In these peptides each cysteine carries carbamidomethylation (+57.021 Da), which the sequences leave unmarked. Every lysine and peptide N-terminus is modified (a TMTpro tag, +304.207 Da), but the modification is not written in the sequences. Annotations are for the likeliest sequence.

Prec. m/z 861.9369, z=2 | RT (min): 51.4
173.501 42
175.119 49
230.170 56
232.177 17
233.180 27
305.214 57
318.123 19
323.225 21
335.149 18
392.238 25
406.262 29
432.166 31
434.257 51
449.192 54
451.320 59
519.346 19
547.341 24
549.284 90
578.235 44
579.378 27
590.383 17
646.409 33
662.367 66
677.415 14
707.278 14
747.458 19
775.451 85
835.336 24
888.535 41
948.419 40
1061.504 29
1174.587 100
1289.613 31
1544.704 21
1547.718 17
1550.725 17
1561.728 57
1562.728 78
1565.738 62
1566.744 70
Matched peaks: y1 +R = 175.119, y2 +C = 335.149, y3 +N = 449.192, y4 +E = 578.235, y5 +E = 707.278, y6 +Q = 835.336, y7 +L = 948.419, y8 +L = 1061.504, y9 +L = 1174.587, y10 +D = 1289.613, b1 +E = 434.257, b2 +D = 549.284, b3 +L = 662.367, b4 +L = 775.451, b5 +L = 888.535, y2-NH3 = 318.123, y3-NH3 = 432.166, a1 = 406.262, a4 = 747.458, intact tag = 305.214
Suggested sequence: EDLLLQEENCR
Confidence: firm
Could also be: none
Monoisotopic mass: 1721.8579 Da | Precursor mass error: +0.8 ppm | Observed mass: 1721.859 Da

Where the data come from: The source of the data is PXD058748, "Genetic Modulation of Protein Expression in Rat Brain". The sample was obtained from Rattus norvegicus. Proteins were cut into peptides with trypsin. MS/MS on Orbitrap Fusion, fragmentation by HCD.